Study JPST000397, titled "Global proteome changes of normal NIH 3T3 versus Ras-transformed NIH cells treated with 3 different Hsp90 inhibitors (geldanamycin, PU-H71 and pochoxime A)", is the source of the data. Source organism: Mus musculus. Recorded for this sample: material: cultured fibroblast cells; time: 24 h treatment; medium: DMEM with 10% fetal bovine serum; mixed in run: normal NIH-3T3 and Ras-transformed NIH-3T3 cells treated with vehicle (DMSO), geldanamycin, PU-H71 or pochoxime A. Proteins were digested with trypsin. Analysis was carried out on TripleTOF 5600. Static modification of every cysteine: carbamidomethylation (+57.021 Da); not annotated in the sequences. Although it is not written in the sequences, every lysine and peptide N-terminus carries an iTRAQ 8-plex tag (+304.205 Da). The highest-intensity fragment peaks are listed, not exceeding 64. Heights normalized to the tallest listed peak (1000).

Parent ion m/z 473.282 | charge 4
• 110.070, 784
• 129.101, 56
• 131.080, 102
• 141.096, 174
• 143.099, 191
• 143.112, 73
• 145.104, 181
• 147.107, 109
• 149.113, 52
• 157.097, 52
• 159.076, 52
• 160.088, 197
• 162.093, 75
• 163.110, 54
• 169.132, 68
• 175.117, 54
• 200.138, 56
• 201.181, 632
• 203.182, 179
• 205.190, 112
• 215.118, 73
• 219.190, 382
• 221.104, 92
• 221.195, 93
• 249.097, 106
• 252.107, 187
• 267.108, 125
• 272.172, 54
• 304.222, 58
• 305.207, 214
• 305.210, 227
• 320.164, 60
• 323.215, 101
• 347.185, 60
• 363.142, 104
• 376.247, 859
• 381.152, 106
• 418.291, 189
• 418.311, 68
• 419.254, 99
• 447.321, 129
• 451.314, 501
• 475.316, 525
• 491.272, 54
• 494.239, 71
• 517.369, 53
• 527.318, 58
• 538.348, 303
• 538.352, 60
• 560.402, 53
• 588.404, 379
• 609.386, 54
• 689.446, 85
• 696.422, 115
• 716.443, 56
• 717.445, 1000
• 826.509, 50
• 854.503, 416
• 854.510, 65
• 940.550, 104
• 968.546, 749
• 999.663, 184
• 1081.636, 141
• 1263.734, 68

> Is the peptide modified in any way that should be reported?
No.

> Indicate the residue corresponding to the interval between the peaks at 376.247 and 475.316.
Here the gap is 99.069, a match for valine (V) with its residue mass of 99.068.

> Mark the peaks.
451.314	y1
538.352	y2
609.386	y3
696.422	y4
376.247	b1
475.316	b2
588.404	b3
717.445	b4
854.503	b5
968.546	b6
1081.636	b7
1263.734	b9-H2O
447.321	a2
560.402	a3
689.446	a4
826.509	a5
940.550	a6
131.080	internal SA-CO
159.076	internal SA
249.097	internal EH-H2O
252.107	internal HN
267.108	internal EH
363.142	internal EHN-H2O
381.152	internal EHN
494.239	internal IEHN
110.070	Imm-H
305.210	cleaved tag

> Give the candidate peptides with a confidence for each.
AVIEHNLLSASK (99%)

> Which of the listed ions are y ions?
y1, y2, y3 and y4.

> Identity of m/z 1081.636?
What appears at m/z 1081.636 is b7, namely the first 7 residues (AVIEHNL), charge 1+.

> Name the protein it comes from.
COP9 signalosome complex subunit 4 (Cops4, O88544), residues 303 to 314.

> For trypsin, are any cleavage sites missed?
Count: 0.